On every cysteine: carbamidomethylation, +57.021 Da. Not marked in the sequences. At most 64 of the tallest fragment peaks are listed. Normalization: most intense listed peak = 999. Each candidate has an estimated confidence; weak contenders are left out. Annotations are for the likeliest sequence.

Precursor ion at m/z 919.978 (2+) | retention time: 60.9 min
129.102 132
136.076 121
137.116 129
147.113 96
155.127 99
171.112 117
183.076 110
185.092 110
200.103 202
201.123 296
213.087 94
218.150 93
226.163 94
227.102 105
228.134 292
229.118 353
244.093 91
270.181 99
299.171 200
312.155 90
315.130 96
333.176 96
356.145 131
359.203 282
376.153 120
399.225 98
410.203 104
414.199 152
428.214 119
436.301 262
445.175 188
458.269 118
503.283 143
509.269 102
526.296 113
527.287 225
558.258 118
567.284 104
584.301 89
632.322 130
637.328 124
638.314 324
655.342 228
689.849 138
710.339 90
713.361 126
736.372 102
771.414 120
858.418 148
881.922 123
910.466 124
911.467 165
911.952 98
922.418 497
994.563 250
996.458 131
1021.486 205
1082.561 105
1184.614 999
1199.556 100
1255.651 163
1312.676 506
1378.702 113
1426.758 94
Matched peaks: y1+ +K = 147.113, y2+ +A = 218.150, y3+ +D = 333.176, y5+ +GL = 503.283, y6+ +E = 632.322, y11+ = 1184.614, y12+ +A = 1255.651, y13+ +G = 1312.676, b2+ +VQ = 228.134, b3+ +A = 299.171, b4+ +N[Deamidated] = 414.199, b5+ +L = 527.287, b6+ +G = 584.301, b7+ +A = 655.342, y1-H2O+ = 129.102, y2-NH3+ = 201.123, b5-H2O+ = 509.269, b7-H2O+ = 637.328, b7-NH3+ = 638.314, precursor-NH3++ = 911.467, internal LG = 171.112, internal PD-CO = 185.092, internal QA = 200.103, internal PD = 213.087, internal N[Deamidated]L = 229.118, internal QAN[Deamidated] = 315.130, internal QAN[Deamidated]L = 428.214
ID: VQAN[Deamidated]LGAPDINIEGLDAK (confidence 85%); alternatively VQ[Deamidated]ANLGAPDINIEGLDAK (confidence 15%)
Formula: C79H131N21O29; Cleavages seen: 11 of 17; Organism: Homo sapiens; Measured neutral mass: 1837.941 Da; Stretches of unproven order: V1-Q2, P8-I12, G14-L15

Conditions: Sample from Homo sapiens. Sample details: method: SILAC-SPROX, Q Exactive; silac mixed cell lines: MCF-7 and MDA-MB-231. The proteins underwent trypsin digestion. Fragmentation used: HCD.